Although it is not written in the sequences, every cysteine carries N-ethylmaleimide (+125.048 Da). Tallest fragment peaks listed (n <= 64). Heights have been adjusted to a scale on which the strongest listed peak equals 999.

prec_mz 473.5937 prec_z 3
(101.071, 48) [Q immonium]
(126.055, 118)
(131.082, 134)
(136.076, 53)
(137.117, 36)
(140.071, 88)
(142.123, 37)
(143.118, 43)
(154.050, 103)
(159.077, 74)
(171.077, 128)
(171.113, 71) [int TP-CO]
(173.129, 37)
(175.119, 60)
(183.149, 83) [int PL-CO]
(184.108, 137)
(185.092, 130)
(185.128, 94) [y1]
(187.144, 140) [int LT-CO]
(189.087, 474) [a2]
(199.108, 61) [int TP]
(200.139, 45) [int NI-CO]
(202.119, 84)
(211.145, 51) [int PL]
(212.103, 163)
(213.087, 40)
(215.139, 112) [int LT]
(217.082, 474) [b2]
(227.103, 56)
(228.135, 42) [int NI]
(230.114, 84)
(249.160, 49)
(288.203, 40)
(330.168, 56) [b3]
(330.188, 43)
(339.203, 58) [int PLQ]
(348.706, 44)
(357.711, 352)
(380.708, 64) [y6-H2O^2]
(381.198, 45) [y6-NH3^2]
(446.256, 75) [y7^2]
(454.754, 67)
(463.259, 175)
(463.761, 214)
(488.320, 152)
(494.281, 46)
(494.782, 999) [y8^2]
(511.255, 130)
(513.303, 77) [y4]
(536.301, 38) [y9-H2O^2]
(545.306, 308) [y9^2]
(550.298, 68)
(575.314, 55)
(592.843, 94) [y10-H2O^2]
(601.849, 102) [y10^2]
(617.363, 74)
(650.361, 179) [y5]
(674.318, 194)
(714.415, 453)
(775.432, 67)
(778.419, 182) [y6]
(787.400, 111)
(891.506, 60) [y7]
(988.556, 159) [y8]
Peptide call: SELTPLQHNITR(+10.01) (almost certain, 99%)
Formula: C54[13C]6H101N15[15N]4O20
Precursor error: +2.8 ppm
Bond coverage: 8 of 11
Source protein: WD repeat-containing protein 26 homolog (CG7611, Q7K0L4)
Organism: Drosophila melanogaster
Neutral mass: 1417.759 Da
Residues whose order the peaks leave open: S1-E2, N9-T11

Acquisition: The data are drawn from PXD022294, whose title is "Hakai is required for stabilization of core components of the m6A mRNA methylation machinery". The origin of the sample is Drosophila melanogaster. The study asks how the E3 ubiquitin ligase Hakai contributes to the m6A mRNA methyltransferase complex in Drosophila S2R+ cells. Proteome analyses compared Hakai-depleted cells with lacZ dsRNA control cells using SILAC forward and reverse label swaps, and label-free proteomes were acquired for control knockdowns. Experimental condition: strain: S2R+; material: cells; silac mix: Hakai knockdown (heavy) vs lacZ control knockdown (light), forward. The digest was prepared with trypsin. The mass spectrometer used was Q Exactive Plus, with HCD as the fragmentation method.